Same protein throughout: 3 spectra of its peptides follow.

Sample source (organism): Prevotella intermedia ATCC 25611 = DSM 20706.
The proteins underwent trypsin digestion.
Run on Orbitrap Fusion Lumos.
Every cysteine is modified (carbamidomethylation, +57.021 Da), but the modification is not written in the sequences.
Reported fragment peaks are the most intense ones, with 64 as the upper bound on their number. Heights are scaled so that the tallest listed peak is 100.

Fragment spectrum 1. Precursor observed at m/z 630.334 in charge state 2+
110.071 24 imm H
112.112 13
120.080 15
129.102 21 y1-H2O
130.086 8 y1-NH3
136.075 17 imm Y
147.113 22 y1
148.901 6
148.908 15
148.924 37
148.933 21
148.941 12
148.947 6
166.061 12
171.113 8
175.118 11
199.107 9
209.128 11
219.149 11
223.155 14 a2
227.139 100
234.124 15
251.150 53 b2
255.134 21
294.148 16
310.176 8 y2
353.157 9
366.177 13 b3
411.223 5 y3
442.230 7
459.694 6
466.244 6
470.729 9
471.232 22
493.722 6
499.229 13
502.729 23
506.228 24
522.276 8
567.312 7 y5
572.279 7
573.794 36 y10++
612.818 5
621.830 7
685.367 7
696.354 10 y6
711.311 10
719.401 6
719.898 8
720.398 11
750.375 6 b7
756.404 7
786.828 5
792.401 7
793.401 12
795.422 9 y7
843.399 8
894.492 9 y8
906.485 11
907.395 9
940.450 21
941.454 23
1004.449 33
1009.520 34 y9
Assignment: LHDVVEGVTYK
Assignment confidence: 99%

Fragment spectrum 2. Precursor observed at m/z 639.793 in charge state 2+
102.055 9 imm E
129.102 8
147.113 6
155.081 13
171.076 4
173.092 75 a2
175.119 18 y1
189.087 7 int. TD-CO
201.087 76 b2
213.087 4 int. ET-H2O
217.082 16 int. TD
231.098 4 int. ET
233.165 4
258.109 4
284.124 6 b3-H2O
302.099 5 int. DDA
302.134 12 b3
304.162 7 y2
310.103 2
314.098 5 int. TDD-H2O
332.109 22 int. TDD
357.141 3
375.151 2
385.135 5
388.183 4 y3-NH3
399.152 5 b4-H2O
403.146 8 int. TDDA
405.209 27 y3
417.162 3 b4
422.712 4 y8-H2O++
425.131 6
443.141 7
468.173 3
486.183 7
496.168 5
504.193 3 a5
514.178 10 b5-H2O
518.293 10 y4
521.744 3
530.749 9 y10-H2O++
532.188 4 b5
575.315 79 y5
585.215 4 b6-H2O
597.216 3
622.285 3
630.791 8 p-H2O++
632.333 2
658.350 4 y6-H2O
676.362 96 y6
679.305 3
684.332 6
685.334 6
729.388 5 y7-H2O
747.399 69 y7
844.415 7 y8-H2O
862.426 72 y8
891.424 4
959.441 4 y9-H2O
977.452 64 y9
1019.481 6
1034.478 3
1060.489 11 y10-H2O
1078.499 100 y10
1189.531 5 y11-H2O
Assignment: AETDDATGLTER
Assignment confidence: 99%

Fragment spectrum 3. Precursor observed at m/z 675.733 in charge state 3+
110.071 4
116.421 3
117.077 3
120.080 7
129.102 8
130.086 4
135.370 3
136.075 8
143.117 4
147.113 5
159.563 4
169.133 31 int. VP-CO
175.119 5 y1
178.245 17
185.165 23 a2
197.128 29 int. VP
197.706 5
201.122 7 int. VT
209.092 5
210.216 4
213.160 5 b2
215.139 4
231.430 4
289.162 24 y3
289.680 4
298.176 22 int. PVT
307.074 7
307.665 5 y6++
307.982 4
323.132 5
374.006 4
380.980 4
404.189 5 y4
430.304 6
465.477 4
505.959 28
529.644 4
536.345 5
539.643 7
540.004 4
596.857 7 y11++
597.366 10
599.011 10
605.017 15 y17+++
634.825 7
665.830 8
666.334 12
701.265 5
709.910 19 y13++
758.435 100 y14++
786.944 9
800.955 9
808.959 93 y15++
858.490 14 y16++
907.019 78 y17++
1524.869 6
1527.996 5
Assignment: IVPVTPPELRPLVPLDGGR
Assignment confidence: 99%

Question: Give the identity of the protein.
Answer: DNA-directed RNA polymerase subunit beta' (rpoC, A0A2G9IHY2).

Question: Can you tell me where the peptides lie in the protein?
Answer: IVPVTPPELRPLVPLDGGR (264-282), LHDVVEGVTYK (1053-1063), AETDDATGLTER (1064-1075).

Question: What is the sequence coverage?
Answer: 42/1454 residues (3%).